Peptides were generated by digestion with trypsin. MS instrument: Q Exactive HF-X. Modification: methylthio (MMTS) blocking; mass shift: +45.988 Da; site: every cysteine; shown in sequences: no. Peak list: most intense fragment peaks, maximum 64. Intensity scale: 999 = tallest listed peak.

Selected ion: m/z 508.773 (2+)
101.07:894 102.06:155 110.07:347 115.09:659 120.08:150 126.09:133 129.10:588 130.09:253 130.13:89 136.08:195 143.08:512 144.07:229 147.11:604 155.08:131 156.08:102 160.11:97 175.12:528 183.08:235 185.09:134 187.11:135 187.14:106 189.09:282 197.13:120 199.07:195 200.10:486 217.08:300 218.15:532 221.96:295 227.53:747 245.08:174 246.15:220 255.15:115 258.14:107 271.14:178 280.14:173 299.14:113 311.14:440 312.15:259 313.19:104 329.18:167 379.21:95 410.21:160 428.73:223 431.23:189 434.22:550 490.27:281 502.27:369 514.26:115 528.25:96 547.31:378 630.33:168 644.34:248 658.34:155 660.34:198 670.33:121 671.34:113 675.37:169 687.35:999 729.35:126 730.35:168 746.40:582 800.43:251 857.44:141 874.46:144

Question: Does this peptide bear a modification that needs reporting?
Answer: No.

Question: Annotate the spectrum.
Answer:
- 147.11: y1
- 218.15: y2
- 434.22: y4
- 547.31: y5
- 675.37: y6
- 746.40: y7
- 874.46: y8
- 143.08: b2
- 271.14: b3
- 129.10: y1-H2O
- 130.09: y1-NH3
- 329.18: y3-H2O
- 658.34: y6-NH3
- 857.44: y8-NH3
- 428.73: y8-H2O^2+
- 115.09: a2
- 313.19: int AQL
- 101.07: Imm-Q
- 102.06: Imm-E

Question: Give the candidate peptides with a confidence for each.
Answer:
* AAQAQLSEAK: very high